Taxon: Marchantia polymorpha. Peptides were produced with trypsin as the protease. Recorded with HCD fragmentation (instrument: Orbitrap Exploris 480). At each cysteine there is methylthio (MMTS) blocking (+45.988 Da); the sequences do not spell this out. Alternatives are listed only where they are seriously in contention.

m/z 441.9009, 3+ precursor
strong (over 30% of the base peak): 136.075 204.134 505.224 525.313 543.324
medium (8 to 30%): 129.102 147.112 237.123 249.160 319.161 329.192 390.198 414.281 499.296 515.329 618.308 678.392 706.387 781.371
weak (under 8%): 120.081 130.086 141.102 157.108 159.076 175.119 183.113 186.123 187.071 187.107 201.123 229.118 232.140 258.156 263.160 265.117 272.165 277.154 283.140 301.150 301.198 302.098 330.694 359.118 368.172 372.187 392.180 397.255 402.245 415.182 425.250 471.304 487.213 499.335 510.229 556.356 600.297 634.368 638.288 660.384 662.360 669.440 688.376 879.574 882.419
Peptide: RTAITYIDADGK
ID confidence: 0.99
Other possibilities: none in contention
Molecular formula: C57H94N16O20
Precursor error: -1.6 ppm
Share of listed intensity explained: 87%
Bond coverage: 10 of 11
Source protein: Plasma membrane ATPase (AXG93_3856s1110, A0A176VXJ0)
Organism: Marchantia polymorpha
Observed mass: 1322.681 Da
Order not fixed by the main ion series: R1-T2
Marked peaks: y1 (147.112); y2 (204.134); y3 (319.161); y4 (390.198); y5 (505.224); y6 (618.308); y7 (781.371); y8 (882.419); b2 (258.156); b3 (329.192); b5 (543.324); b5²⁺ (272.165); b6 (706.387); y1-H2O (129.102); y1-NH3 (130.086); y2-H2O (186.123); y2-NH3 (187.107); y3-H2O (301.150); y4-H2O (372.187); y5-H2O (487.213); y6-H2O (600.297); b4-NH3 (425.250); b5-H2O (525.313); b5-H2O²⁺ (263.160); b6-H2O (688.376); a3 (301.198); a5 (515.329); a6 (678.392); internal DA-CO (159.076); internal DA (187.071); internal ID-CO (201.123); internal ID (229.118); internal TY-CO (237.123); internal YI-CO (249.160); internal TY (265.117); internal YI (277.154); internal DAD (302.098); internal DADG (359.118); internal YID (392.180); internal IDAD (415.182); imm Y (136.075)